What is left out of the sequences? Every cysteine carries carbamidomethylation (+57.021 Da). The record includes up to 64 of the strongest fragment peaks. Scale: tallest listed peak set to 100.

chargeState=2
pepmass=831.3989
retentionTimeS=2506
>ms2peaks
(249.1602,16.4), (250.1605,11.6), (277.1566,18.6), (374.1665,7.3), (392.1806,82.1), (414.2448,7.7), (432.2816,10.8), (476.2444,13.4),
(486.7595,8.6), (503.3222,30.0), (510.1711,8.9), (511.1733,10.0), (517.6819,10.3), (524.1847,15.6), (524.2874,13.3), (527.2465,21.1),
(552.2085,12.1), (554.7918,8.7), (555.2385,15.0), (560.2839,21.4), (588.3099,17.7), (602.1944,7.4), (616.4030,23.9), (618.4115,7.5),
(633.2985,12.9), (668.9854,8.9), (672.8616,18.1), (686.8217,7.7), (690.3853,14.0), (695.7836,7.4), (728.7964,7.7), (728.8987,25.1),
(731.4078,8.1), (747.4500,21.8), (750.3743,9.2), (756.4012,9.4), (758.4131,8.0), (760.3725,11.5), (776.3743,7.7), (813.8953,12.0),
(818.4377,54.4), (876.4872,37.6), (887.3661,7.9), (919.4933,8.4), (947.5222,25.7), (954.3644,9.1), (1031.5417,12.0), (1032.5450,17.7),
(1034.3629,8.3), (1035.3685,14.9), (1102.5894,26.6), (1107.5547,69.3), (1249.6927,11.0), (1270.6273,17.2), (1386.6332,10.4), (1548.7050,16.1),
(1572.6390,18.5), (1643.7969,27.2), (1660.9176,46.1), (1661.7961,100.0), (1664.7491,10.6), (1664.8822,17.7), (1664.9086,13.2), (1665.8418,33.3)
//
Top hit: YLDYCAEMLALTAK, secure, 99%
Elemental formula: C74H116N16O23S2 | Theoretical neutral mass: 1660.7841 Da | Precursor mass error: -0.5 ppm | Share of listed intensity explained: 44% | Bond coverage: 9 of 13 | Order not shown by the fragments: Y1-L2, L11-K14
Fragment ions:
  249.1602 a2
  277.1566 b2
  374.1665 b3-H2O
  392.1806 b3
  432.2816 y4
  503.3222 y5
  524.1847 int. YCAE
  527.2465 a4
  552.2085 int. LDYC
  555.2385 b4
  616.4030 y6
  747.4500 y7
  876.4872 y8
  947.5222 y9
  1107.5547 y10
  1270.6273 y11
  1661.7961 p

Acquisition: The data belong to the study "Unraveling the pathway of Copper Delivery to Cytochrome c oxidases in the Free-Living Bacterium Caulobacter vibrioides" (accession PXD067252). The sample originates from Caulobacter vibrioides NA1000. Recorded for this sample: strain: NA1000; material: whole cells. The protease here was trypsin. The instrument used was timsTOF Pro.